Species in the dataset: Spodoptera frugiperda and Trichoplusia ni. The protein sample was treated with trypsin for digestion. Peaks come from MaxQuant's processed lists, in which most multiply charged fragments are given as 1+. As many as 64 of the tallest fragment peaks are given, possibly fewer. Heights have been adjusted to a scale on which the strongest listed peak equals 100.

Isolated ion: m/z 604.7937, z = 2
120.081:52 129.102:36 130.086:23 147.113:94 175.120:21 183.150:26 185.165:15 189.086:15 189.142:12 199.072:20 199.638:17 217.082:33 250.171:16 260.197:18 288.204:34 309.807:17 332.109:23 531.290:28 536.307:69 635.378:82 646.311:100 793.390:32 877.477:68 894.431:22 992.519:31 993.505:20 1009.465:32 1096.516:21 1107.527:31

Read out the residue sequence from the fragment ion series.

For the precursor at m/z 604.7937 in charge state 2+, the neutral mass is 1207.573 Da.

The y-ion series, read from the C-terminus, with a start of 19.018 (water plus a proton):
y1 147.113: +128.095 = K
y2 260.197: +113.084 = L/I
y4 536.307: +276.110 = a gap consistent with E + F
y5 635.378: +99.071 = V
y7 877.477: +242.099 = a gap consistent with N + Q
y9 1107.527: +230.050 = tentatively D + D
Gap from the last y ion to MH+: 101.05 = T

The b series is read from the N-terminus and starts from a proton (1.007):
b2 217.082: +216.075 = a gap consistent with D + T, or E + S
b3 332.109: +115.027 = D

From b 217.082, y 1107.527 and the neutral mass: 115.02 = tentatively D

These steps get as far as T{115.02}D{242.099}V{276.110}LK, leaving the gaps open. L is written for L/I.

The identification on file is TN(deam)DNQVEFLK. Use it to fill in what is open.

N(deam) accounts for the 115.02 gap (calc. 115.027).
NQ accounts for the 242.099 gap (calc. 242.102).
EF accounts for the 276.110 gap (calc. 276.111).
Calculated mass 1207.572 Da; observed 1207.573 Da.

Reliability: almost certain, 98%
Ion assignments: {"imm(F)": 120.081, "y1-H2O": 129.102, "y1-NH3": 130.086, "y1": 147.113, "a2": 189.086, "b2-H2O": 199.072, "b2": 217.082, "y2": 260.197, "b3": 332.109, "y4": 536.307, "y5": 635.378, "y7": 877.477, "y9": 1107.527}